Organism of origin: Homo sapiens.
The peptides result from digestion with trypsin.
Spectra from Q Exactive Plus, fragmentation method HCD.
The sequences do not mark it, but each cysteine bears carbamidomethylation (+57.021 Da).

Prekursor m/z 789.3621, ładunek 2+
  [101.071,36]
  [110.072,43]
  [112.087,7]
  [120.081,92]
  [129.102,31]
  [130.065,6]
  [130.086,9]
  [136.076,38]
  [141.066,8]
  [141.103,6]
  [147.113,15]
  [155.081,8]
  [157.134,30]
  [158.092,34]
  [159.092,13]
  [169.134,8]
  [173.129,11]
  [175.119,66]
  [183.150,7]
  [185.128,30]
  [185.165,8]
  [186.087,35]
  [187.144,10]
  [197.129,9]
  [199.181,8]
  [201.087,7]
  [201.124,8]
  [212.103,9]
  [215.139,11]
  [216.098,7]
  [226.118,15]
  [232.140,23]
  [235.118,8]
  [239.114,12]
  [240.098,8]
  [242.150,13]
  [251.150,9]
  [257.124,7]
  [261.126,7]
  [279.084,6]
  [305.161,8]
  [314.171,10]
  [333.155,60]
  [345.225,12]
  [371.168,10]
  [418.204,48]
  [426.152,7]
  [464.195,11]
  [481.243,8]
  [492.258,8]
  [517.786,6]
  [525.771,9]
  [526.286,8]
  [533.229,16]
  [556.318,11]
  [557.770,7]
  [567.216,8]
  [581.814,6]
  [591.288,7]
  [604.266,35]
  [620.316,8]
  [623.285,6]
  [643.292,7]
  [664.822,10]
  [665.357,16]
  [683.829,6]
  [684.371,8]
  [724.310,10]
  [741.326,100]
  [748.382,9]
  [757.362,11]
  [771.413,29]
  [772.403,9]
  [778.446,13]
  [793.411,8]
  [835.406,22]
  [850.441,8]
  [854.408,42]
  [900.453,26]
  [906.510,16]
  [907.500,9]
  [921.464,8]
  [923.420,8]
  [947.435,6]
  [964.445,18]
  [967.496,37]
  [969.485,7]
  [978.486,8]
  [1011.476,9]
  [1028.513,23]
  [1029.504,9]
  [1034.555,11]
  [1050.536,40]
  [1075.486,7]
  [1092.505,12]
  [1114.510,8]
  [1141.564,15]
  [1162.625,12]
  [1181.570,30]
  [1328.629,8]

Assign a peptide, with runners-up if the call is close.
NAFMM[+15.9949]LIHADQDR
Certainty: firm

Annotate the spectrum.
101.07 -> imm. Q, 110.07 -> imm. H, 112.09 -> imm. R-NH3, 120.08 -> imm. F, 158.09 -> a2+, 175.12 -> y1+, 186.09 -> b2+, 251.15 -> int. IH, 261.13 -> int. M[+15.9949]L, 279.08 -> int. MM[+15.9949], 305.16 -> a3+, 333.16 -> b3+, 371.17 -> y6++, 418.20 -> y3+, 426.15 -> int. FMM[+15.9949], 464.20 -> b4+, 525.77 -> y9-CH4SO++, 533.23 -> y4+, 557.77 -> y9++, 591.29 -> y10-CH4SO++, 604.27 -> y5+, 623.29 -> y10++, 724.31 -> b6+, 741.33 -> y6+, 757.36 -> prec-CH4SO++, 854.41 -> y7+, 967.50 -> y8+, 1050.54 -> y9-CH4SO+, 1181.57 -> y10-CH4SO+

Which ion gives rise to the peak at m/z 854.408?
The ion at m/z 854.408 is y7+, corresponding to the last 7 residues (IHADQDR), charge 1+.